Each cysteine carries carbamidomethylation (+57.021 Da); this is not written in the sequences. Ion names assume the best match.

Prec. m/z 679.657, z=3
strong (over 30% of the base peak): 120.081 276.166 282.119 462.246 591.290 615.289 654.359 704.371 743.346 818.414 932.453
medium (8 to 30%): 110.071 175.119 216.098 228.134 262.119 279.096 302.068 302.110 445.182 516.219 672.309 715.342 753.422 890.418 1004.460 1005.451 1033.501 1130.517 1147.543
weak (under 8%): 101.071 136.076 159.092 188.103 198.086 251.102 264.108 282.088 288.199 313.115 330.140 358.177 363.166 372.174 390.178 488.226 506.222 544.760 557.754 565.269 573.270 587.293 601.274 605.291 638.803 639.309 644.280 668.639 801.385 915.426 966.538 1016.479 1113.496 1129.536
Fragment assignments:
ion	m/z
imm. H	110.071
imm. F	120.081
imm. Y	136.076
imm. W	159.092
y1	175.119
internal-NT-CO	188.103
internal-NT-H2O	198.086
internal-NT	216.098
internal-NL	228.134
internal-FN	262.119
b3-H2O	264.108
y2	276.166
b3	282.119
internal-NTN	330.140
internal-FNT	363.166
b8(2+)	372.174
internal-GAFN	390.178
b4	445.182
y3	462.246
a5	488.226
b5	516.219
y9-H2O(2+)	565.269
a6	587.293
y4	591.290
b12-H2O(2+)	601.274
b6	615.289
y10-H2O(2+)	638.803
y10-H2O(2+) M+1	639.309
b7	672.309
y5	704.371
b8	743.346
y6-NH3	801.385
y6	818.414
b9	890.418
y7-NH3	915.426
y7	932.453
b10	1004.460
y8-NH3	1016.479
y8	1033.501
y9-H2O	1129.536
y9-NH3	1130.517
y9	1147.543
Best hit: SGHYAVGAFNTNNLEWTR
Probability correct: 99%
Alternatives: none
Intensity explained: 85%
Bonds covered: 15 of 17
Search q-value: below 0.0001
From protein: Fructose-1,6-bisphosphate aldolase, class II (BSQ49_08535, A0A3Q8CKL4)
Protein's organism: Liquorilactobacillus hordei
Observed mass: 2035.949 Da
Order taken from the database: S1-H3

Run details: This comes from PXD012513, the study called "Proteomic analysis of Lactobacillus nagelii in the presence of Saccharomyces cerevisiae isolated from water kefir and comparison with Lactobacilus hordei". Sample details: organism: Liquorilactobacillus hordei; strain: TMW 1.1822; material: whole culture cells; treatment: none (single culture); time: 10 hour; medium: water kefir medium. Protease: trypsin. These are HCD spectra acquired on Q Exactive HF.